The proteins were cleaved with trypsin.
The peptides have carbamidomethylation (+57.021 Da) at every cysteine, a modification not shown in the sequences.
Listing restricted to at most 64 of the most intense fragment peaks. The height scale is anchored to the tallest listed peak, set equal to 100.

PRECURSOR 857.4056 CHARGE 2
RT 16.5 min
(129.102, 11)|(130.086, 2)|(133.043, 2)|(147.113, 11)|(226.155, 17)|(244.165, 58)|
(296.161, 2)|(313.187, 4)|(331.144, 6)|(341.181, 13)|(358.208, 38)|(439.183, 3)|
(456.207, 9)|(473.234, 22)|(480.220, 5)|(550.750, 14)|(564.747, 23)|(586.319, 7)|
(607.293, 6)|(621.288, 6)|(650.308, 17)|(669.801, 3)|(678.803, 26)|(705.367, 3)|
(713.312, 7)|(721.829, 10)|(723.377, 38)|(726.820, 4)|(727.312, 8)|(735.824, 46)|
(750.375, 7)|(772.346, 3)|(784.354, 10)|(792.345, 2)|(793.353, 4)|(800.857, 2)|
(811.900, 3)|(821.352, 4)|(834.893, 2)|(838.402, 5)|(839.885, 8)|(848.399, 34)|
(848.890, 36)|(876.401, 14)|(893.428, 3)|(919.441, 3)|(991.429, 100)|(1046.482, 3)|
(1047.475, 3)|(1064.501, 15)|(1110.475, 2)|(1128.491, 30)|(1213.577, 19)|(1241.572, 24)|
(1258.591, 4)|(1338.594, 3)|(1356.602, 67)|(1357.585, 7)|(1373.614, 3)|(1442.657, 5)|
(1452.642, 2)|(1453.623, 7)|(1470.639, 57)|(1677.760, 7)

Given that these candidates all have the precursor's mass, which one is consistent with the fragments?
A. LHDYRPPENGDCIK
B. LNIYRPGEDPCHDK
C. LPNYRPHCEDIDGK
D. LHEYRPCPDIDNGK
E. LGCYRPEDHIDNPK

E
Matched b and y fragment ions: 3 for A, 5 for B, 3 for C, 3 for D and 23 for E.

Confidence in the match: firm
Assignments: {"y1+": 147.113, "y2+": 244.165, "y3+": 358.208, "y4+": 473.234, "y5+": 586.319, "y6+": 723.377, "y7+": 838.402, "y9+": 1064.501, "y12++": 772.346, "y13++": 800.857, "b3+": 331.144, "b5+": 650.308, "b7+": 876.401, "b8+": 991.429, "b9+": 1128.491, "b9++": 564.747, "b10+": 1241.572, "b10++": 621.288, "b11+": 1356.602, "b11++": 678.803, "b12+": 1470.639, "b12++": 735.824, "b13++": 784.354, "y1-H2O+": 129.102, "y1-NH3+": 130.086, "y2-H2O+": 226.155, "y3-NH3+": 341.181, "y4-NH3+": 456.207, "y6-H2O+": 705.367, "y9-H2O+": 1046.482, "y9-NH3+": 1047.475, "y13-NH3++": 792.345, "b9-H2O+": 1110.475, "b11-H2O+": 1338.594, "b11-H2O++": 669.801, "b12-H2O+": 1452.642, "b12-NH3+": 1453.623, "b12-H2O++": 726.820, "b12-NH3++": 727.312, "a10+": 1213.577, "parent-H2O++": 848.399, "parent-NH3++": 848.890, "int. HIDN": 480.220, "Imm-C(cam)": 133.043}